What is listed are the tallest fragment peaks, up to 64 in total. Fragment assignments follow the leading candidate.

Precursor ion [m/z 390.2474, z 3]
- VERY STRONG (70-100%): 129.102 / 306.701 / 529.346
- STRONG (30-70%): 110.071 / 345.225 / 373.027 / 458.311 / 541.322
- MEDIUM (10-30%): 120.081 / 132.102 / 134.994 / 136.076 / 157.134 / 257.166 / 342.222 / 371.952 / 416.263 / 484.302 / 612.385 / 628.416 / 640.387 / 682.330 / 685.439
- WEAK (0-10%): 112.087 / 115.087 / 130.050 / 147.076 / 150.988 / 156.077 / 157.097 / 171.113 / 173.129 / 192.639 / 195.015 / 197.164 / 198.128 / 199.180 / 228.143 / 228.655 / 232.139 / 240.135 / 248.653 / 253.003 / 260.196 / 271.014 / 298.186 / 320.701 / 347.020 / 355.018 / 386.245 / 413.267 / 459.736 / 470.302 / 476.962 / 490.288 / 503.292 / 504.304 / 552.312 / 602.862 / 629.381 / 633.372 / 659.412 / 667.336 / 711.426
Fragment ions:
112.087	immonium R-NH3
132.102	y1
198.128	b3-H2O 2+
320.701	b6 2+
345.225	y3
413.267	b3
458.311	y4
484.302	b4
529.346	y5
541.322	b5
628.416	y6
640.387	b6
685.439	y7
711.426	b7
Best candidate: RKQAGVAIGRL
Match confidence: confident, 99%
PTMs: none; Explained intensity: 33%

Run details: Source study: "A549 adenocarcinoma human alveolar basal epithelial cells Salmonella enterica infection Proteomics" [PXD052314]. Species listed for the study: Escherichia coli and Homo sapiens. Conditions of this sample: strain: A549; material: cells. The peptides were not produced by a protease digestion step. Spectra from Orbitrap Exploris 480, fragmentation method HCD.